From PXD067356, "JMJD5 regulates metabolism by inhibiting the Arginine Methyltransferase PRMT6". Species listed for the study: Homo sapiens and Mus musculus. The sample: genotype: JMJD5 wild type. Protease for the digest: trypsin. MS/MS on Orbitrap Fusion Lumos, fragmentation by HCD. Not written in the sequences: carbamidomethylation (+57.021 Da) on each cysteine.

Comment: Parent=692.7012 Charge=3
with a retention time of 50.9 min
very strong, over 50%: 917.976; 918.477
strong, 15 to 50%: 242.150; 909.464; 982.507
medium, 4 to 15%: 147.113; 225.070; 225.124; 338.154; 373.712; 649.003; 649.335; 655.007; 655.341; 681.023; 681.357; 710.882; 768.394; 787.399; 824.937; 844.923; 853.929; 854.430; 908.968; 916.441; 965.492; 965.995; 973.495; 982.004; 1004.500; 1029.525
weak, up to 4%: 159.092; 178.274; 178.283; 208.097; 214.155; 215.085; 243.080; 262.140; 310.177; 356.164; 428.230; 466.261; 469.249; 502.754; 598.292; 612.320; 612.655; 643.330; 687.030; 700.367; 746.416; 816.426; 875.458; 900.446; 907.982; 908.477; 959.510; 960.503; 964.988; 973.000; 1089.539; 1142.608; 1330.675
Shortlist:
  IQWIDRFIEELRTNDK, probability 99%
Modified residues: none | Chemical formula: C93H146N26O28 | Bonds covered: 11 of 15 | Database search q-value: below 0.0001 | Observed mass: 2075.082 Da | Residues whose order the peaks leave open: R6-F7, L11-N14
Peak annotations:
m/z 147.11: y1
m/z 262.14: y2
m/z 746.42: y6
m/z 373.71: y6++
m/z 875.46: y7
m/z 1004.50: y8
m/z 502.75: y8++
m/z 710.88: y11++
m/z 768.39: y12++
m/z 824.94: y13++
m/z 917.98: y14++
m/z 612.32: y14+++
m/z 982.00: y15++
m/z 655.01: y15+++
m/z 242.15: b2
m/z 428.23: b3
m/z 959.51: b7
m/z 1330.68: b10
m/z 907.98: b14++
m/z 965.49: b15++
m/z 816.43: y13-NH3++
m/z 908.97: y14-H2O++
m/z 909.46: y14-NH3++
m/z 973.00: y15-H2O++
m/z 973.50: y15-NH3++
m/z 225.12: b2-NH3
m/z 214.16: a2
m/z 687.03: precursor-NH3+++
m/z 159.09: W immonium
m/z 612.66: y14+++ M+1
m/z 655.34: y15+++ M+1
m/z 908.48: b14++ M+1
m/z 918.48: y14++ M+1
m/z 966.00: b15++ M+1
m/z 982.51: y15++ M+1